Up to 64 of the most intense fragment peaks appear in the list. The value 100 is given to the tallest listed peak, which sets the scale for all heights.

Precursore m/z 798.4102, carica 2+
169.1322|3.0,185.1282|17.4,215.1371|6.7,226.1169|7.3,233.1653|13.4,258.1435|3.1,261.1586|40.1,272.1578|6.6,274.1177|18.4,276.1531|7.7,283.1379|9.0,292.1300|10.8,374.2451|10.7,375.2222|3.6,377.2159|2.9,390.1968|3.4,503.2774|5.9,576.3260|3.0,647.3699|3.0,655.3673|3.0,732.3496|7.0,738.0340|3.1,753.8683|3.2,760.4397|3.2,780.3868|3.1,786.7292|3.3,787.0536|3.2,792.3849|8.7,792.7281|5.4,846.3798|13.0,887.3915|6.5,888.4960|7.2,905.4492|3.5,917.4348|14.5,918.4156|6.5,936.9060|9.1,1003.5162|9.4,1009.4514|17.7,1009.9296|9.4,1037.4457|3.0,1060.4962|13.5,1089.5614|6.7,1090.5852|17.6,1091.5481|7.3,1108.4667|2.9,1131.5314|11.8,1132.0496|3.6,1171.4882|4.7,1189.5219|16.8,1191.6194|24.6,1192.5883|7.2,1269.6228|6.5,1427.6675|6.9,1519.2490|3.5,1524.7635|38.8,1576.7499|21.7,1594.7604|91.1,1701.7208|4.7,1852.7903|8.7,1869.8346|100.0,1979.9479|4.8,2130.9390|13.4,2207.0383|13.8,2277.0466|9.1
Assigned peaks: -
Ranked matches: unassigned
Measured neutral mass: 1594.806 Da

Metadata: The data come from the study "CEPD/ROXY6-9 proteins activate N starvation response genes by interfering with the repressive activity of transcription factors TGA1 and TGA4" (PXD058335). Organism: Arabidopsis thaliana. Sample conditions: strain: Col-0; material: root; treatment: biotin 150 µM, 1 h; extract: streptavidin pull-down of biotinylated proteins. The proteins were cleaved with trypsin. Instrument used: Q Exactive HF. Fragment m/z values are singly charged equivalents where a charge could be assigned, and as recorded otherwise.